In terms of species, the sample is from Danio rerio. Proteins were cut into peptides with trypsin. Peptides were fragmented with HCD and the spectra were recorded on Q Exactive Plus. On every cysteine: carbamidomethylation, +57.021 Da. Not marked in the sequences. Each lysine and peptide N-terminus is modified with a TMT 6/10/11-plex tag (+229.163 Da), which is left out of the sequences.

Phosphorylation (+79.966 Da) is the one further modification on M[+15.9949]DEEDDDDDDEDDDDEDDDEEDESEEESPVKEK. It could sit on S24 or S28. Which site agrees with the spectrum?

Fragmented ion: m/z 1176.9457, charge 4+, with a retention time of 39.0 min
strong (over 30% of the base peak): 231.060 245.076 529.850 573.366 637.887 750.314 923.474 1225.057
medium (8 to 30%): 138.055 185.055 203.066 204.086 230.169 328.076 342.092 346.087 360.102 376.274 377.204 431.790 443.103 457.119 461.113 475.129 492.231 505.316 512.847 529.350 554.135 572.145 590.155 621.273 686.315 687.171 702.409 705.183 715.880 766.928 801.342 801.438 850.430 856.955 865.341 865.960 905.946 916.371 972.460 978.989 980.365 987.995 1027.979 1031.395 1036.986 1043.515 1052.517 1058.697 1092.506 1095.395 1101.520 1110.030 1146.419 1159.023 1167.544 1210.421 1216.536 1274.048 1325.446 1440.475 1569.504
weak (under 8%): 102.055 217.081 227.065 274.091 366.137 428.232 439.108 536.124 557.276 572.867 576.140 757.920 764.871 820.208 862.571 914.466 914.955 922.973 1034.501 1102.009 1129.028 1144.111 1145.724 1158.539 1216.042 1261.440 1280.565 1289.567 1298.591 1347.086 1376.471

y_6++ at 573.366, y_7++ at 637.887 and y_8++ at 702.409: consistent with S24, not with S28. S24 is the site: M[+15.9949]DEEDDDDDDEDDDDEDDDEEDES[+79.9663]EEESPVKEK.

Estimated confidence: near certain, 99%
Fragment annotation: 102.055 is imm E; 203.066 is int(DD-CO); 217.081 is int(ES); 227.065 is int(DE-H2O); 230.169 is cleaved tag; 231.060 is int(DD); 245.076 is int(DE); 342.092 is int(EDD-H2O); 346.087 is int(DDD); 360.102 is int(EDD); 376.274 is y_1; 377.204 is b_1; 428.232 is b_2-CH4SO; 431.790 is y_3++; 461.113 is int(DDDD); 475.129 is int(EDDD); 492.231 is b_2; 505.316 is y_2; 529.850 is y_5++; 557.276 is b_3-CH4SO; 573.366 is y_6++; 621.273 is b_3; 637.887 is y_7++; 686.315 is b_4-CH4SO; 702.409 is y_8++; 750.314 is b_4; 757.920 is y_9-H2O++; 766.928 is y_9++; 801.342 is b_5-CH4SO; 801.438 is y_10-H3PO4++; 850.430 is y_10++; 862.571 is y_3; 865.341 is b_5; 865.960 is y_11-H3PO4++; 905.946 is y_11-H2O++; 914.955 is y_11++; 916.371 is b_6-CH4SO; 923.474 is y_12-H3PO4++; 972.460 is y_12++; 980.365 is b_6; 987.995 is y_13-H3PO4++; 1027.979 is y_13-H2O++; 1031.395 is b_7-CH4SO; 1036.986 is y_13++; 1052.517 is y_14-H3PO4++; 1058.697 is y_5; 1092.506 is y_14-H2O++; 1095.395 is b_7; 1110.030 is y_15-H3PO4++; 1145.724 is y_6; 1146.419 is b_8-CH4SO; 1159.023 is y_15++; 1167.544 is y_16-H3PO4++; 1210.421 is b_8; 1216.536 is y_16++; 1225.057 is y_17-H3PO4++; 1274.048 is y_17++; 1289.567 is y_18-H3PO4++; 1325.446 is b_9; 1347.086 is y_19-H3PO4++; 1376.471 is b_10-CH4SO; 1440.475 is b_10; 1569.504 is b_11